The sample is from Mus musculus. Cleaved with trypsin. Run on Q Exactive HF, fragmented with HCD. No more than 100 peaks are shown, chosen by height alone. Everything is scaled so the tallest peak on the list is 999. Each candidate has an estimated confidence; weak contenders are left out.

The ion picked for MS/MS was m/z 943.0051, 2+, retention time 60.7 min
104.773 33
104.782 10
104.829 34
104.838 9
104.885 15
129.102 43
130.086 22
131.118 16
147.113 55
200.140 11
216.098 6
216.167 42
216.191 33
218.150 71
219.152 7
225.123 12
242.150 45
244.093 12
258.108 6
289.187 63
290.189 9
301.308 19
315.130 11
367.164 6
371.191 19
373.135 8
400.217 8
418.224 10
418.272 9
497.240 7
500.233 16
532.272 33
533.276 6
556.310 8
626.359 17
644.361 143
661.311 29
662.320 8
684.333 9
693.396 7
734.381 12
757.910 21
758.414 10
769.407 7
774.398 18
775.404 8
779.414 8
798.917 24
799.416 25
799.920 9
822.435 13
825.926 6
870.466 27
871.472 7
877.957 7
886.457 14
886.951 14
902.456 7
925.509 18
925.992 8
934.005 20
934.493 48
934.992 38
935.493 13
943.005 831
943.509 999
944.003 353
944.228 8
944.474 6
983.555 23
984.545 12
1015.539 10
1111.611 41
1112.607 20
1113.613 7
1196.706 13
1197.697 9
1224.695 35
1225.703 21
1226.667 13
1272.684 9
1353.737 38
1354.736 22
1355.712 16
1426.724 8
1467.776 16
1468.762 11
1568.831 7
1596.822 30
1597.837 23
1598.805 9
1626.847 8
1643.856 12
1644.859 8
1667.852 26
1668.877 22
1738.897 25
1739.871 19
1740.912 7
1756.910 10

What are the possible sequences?
1. IQEELTRLQIENEAAK - very high

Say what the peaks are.
y1-H2O 129.102
y1-NH3 130.086
y1 147.113
y2-H2O 200.140
internal-EN-CO 216.098
y2 218.150
y2 13C 219.152
b2-NH3 225.123
b2 242.150
internal-EN 244.093
internal-QE 258.108
y3 289.187
y3 13C 290.189
internal-NEA 315.130
b3 371.191
internal-ENE 373.135
y4-H2O 400.217
y4 418.224
b4 500.233
y5 532.272
y5 13C 533.276
b9^2+ 556.310
y6 661.311
y6 13C 662.320
y12^2+ 693.396
y13^2+ 757.910
y13^2+ 13C 758.414
y7 774.398
y7 13C 775.404
b13^2+ 798.917
b13^2+ 13C 799.416
b13^2+ 13C2 799.920
y14^2+ 822.435
b14-NH3^2+ 825.926
b7 870.466
b7 13C 871.472
y15-NH3^2+ 877.957
y15^2+ 886.457
y15^2+ 13C 886.951
y8 902.456
precursor-H2O^2+ 934.005
precursor-NH3^2+ 934.493
precursor-NH3^2+ 13C 934.992
precursor-NH3^2+ 13C2 935.493
precursor^2+ 943.005
precursor^2+ 13C 943.509
precursor^2+ 13C2 944.003
b8 983.555
y9 1015.539
b9 1111.611
b9 13C 1112.607
b9 13C2 1113.613
a10 1196.706
b10 1224.695
b10 13C 1225.703
y11 1272.684
b11 1353.737
b11 13C 1354.736
b12 1467.776
a13 1568.831
b13 1596.822
b13 13C 1597.837
y14-NH3 1626.847
y14 1643.856
y14 13C 1644.859
b14 1667.852
b15 1738.897